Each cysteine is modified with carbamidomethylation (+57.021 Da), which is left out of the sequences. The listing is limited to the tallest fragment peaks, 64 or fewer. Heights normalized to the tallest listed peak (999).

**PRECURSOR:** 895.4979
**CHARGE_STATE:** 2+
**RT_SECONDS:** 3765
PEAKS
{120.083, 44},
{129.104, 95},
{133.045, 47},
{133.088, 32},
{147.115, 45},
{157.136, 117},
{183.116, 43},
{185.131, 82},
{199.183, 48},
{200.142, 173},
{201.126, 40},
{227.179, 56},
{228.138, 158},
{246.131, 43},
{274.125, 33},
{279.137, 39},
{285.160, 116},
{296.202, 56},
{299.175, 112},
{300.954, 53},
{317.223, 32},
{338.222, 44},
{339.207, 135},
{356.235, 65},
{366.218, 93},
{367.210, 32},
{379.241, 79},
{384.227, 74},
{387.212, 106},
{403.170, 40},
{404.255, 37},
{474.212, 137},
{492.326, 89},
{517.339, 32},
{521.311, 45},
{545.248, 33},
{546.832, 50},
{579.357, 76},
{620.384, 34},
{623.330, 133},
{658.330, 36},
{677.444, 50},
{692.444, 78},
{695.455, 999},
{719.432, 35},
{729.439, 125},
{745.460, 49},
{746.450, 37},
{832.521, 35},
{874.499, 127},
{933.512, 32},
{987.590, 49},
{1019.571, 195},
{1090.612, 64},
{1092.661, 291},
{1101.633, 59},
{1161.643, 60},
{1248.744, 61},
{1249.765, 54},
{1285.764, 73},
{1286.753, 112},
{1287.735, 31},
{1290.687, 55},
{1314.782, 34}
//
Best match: IICIEAAPSVLPMFTK - 90%
Elemental formula: C82H136N18O22S2
Error: +16.4 ppm
Backbone bonds with an ion: 8 of 15
Fragment matches:
immonium F: 120.083
y1-H2O+: 129.104
immonium C(cam): 133.045
y1+: 147.115
a2+: 199.183
b2+: 227.179
b3+: 387.212
y5+: 623.330
y9+: 1019.571
y10+: 1090.612
y11+: 1161.643
y12+: 1290.687

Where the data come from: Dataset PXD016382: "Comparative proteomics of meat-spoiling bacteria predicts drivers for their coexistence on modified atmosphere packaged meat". The sample: material: bacterial cells; medium: meat simulation medium; time: exponential growth phase. The digestion used trypsin. Spectra were acquired by HCD fragmentation; the instrument was Q Exactive HF-X.